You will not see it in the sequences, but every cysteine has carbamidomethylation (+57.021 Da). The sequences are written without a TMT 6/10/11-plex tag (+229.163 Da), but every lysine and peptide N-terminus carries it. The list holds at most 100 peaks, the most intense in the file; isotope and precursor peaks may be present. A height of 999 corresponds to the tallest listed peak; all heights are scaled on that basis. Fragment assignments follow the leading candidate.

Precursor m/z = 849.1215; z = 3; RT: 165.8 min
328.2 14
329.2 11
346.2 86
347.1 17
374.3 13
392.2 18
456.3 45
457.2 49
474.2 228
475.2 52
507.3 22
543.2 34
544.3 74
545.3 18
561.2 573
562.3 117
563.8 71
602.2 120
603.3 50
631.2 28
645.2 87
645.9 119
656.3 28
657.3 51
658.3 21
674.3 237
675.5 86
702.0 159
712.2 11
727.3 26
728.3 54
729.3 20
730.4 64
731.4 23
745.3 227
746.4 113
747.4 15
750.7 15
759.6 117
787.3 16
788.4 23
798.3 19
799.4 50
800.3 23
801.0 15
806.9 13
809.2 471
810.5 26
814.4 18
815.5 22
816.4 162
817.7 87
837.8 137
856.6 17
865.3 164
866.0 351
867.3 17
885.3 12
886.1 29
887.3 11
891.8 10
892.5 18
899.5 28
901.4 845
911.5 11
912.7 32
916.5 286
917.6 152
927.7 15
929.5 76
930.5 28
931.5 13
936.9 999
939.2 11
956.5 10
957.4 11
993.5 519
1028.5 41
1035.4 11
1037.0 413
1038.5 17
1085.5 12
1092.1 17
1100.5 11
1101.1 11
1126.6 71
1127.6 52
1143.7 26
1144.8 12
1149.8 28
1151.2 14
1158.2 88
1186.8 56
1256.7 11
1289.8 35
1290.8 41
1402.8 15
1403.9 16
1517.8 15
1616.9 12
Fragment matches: 346.2 y3, 457.2 y4-NH3, 474.2 y4, 475.2 y4 13C, 543.2 y5-H2O, 544.3 b3, 545.3 b3 13C, 561.2 y5, 562.3 y5 13C, 631.2 b4, 656.3 y6-H2O, 657.3 y6-NH3, 658.3 y6-NH3 13C, 674.3 y6, 675.5 y6 13C, 702.0 b11^2, 727.3 y7-H2O, 728.3 y7-NH3, 729.3 y7-NH3 13C, 730.4 b5, 731.4 b5 13C, 745.3 y7, 746.4 y7 13C, 759.6 b12^2, 799.4 y8-NH3, 800.3 y8-NH3 13C, 809.2 b13^2, 815.5 y15^2, 816.4 y8, 865.3 b14^2, 901.4 b15^2, 916.5 b7, 917.6 b7 13C, 929.5 y9, 930.5 y9 13C, 936.9 b16^2, 993.5 b17^2, 1028.5 y10, 1037.0 b18^2, 1126.6 b9, 1127.6 b9 13C, 1143.7 y11, 1144.8 y11 13C, 1289.8 b10
Peptide: EQGSVGEPLYLDVLAALSQNGR
P(correct): 99%
Other candidates: nothing close
Intensity explained: 78%; Bond coverage: 15 of 21; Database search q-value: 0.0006; Source protein: Pyruvate:ferredoxin oxidoreductase (PAPYR_12211, A0ABQ8U3W5); Protein's organism: Paratrimastix pyriformis; Precursor neutral mass: 2544.343 Da; Order not fixed by the main ion series: E1-G3, G6-E7, P8-L9, N20-R22

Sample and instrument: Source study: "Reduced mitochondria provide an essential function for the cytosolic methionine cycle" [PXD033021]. In terms of species, the sample is from Paratrimastix pyriformis. The sample: material: cells; tmt channels: differential centrifugation subcellular fractions (LOPIT). Peptides were generated by digestion with trypsin. Mass spectrometer Orbitrap Fusion, fragmentation CID. Fragments were measured at unit resolution, so match them within 0.5 m/z.